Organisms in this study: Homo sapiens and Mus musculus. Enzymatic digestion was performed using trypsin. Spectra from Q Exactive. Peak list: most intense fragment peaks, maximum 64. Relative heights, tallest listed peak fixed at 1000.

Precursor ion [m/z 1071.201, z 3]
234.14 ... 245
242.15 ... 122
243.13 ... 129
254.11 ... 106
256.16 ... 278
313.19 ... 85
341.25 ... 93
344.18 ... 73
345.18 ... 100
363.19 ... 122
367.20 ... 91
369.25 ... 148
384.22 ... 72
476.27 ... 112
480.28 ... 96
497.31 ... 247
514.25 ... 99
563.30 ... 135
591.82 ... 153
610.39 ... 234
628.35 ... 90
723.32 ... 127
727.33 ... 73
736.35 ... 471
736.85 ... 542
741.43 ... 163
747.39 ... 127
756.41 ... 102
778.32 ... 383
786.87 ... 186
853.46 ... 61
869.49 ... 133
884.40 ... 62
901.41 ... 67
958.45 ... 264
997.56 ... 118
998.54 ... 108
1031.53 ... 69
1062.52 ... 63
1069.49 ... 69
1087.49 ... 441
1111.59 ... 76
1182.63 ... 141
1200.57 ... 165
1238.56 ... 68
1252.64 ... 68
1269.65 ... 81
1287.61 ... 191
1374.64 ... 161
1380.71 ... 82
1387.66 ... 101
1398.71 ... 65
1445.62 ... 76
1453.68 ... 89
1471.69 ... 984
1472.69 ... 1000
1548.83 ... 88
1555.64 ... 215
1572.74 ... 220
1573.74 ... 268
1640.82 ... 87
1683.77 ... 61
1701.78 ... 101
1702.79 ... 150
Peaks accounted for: 234.14 [y2] | 242.15 [int. LQ] | 243.13 [int. LE] | 256.16 [b3] | 313.19 [int. ALQ] | 341.25 [a4] | 344.18 [int. LET] | 345.18 [y3-H2O] | 363.19 [y3] | 369.25 [b4] | 384.22 [int. AALQ] | 476.27 [y4] | 480.28 [b5-NH3] | 497.31 [b5] | 514.25 [int. PSSLE] | 563.30 [y5] | 610.39 [b6] | 736.35 [y15(2+)] | 736.85 [y15(2+)+i] | 741.43 [b7] | 747.39 [y7] | 786.87 [y16(2+)] | 869.49 [b8] | 958.45 [y10] | 997.56 [b9] | 1087.49 [y11] | 1111.59 [b10] | 1182.63 [b11] | 1200.57 [y12] | 1252.64 [b12-NH3] | 1269.65 [b12] | 1287.61 [y13] | 1374.64 [y14] | 1453.68 [y15-H2O] | 1471.69 [y15] | 1472.69 [y15+i] | 1572.74 [y16] | 1573.74 [y16+i] | 1683.77 [y17-H2O] | 1701.78 [y17] | 1702.79 [y17+i]
Putative peptide: LAALQLMQQNASQLETPSSLEN[-17.0265]GGPSSLESK
Posterior probability: 70%
Neutral mass: 3210.581 Da